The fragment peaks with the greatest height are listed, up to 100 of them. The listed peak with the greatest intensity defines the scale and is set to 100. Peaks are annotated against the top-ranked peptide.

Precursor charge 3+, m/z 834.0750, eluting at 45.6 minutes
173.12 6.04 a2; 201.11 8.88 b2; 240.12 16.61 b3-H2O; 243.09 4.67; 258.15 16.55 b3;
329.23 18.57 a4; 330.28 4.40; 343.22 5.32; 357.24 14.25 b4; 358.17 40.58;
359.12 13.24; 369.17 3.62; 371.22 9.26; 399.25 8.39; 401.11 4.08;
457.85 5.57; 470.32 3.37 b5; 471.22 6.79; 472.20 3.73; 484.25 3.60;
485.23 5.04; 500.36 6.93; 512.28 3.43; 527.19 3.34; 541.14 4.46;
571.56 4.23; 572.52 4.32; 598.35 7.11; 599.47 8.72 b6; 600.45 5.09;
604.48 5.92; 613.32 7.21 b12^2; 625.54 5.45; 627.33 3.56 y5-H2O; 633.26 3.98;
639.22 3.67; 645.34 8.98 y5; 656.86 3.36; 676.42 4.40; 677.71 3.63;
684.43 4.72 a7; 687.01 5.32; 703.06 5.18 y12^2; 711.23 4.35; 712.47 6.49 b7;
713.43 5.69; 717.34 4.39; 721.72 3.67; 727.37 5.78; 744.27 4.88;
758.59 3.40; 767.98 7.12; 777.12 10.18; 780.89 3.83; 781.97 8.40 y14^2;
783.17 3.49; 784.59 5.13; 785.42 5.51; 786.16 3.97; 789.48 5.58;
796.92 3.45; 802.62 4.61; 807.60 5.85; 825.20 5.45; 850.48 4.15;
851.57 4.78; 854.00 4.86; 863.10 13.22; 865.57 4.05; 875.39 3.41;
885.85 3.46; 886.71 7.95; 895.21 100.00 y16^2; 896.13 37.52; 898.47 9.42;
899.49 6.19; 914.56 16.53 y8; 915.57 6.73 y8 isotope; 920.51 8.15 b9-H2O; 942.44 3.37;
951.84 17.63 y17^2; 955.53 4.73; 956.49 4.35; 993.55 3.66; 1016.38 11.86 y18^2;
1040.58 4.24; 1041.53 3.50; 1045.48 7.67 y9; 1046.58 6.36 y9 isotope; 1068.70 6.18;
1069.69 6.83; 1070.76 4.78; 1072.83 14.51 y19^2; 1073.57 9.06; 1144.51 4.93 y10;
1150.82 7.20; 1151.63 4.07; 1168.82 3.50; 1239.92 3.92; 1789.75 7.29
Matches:
1. VTGVIEIPEGTEMVMPGDHITM(ox)K: 0.90
2. VTGVIEIPEGTEMVM(ox)PGDHITMK: 0.05
Modifications: oxidation on M22; Molecular formula: C107H178N26O36S3; Precursor error: -1.1 ppm; Share of listed intensity explained: 42%; Residues whose order the peaks leave open: V1-T2, P8-E9, G10-T11, P16-D18, H19-K23

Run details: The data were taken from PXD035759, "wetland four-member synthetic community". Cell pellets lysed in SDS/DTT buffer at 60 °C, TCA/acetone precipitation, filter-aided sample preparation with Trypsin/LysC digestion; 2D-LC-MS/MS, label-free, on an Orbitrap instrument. The sample: organism: Ruminiclostridium cellulolyticum + Desulfovibrio vulgaris + Methanospirillum hungatei + Methanosaeta concilii; strain: H10 + Hildenborough + JF-1 + GP6; material: cells (quad-culture cell pellet); medium: modified VM medium with 10 g/L cellulose. The peptides come from proteins digested with trypsin. MS/MS on LTQ Orbitrap Elite, fragmentation by HCD. Fragment tolerance: 0.5 m/z.